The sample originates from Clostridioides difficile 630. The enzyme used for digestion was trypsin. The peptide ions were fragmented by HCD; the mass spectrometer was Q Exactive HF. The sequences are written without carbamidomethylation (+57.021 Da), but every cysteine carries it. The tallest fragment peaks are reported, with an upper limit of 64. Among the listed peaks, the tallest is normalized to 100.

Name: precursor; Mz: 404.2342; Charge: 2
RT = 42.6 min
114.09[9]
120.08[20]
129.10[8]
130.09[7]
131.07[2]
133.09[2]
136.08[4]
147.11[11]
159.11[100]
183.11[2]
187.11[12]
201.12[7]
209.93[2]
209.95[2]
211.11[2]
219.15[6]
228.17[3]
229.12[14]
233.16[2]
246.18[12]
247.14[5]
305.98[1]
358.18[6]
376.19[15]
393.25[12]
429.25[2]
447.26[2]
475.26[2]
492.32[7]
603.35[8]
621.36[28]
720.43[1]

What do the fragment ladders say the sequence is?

For precursor m/z 404.2342 and charge 2+: neutral mass 806.454 Da.

y series, C-terminal residue first, counted from water plus a proton (19.018):
y1 147.11: +128.09 = K
y2 246.18: +99.07 = V
y3 393.25: +147.07 = F
y4 492.32: +99.07 = V
y5 621.36: +129.04 = E
y6 720.43: +99.07 = V
Final y -> MH+: 87.03 = S

Calculated mass 806.454 Da; matched peptide SVEVFVK.

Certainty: 99%
Fragment ions: 120.08 imm. F | 129.10 y1-H2O | 130.09 y1-NH3 | 147.11 y1 | 159.11 a2 | 187.11 b2 | 201.12 internal VE-CO | 211.11 internal VE-H2O | 219.15 internal VF-CO | 228.17 y2-H2O | 229.12 internal VE | 246.18 y2 | 247.14 internal VF | 358.18 internal EVF-H2O | 376.19 internal EVF | 393.25 y3 | 475.26 internal VEVF | 492.32 y4 | 603.35 y5-H2O | 621.36 y5 | 720.43 y6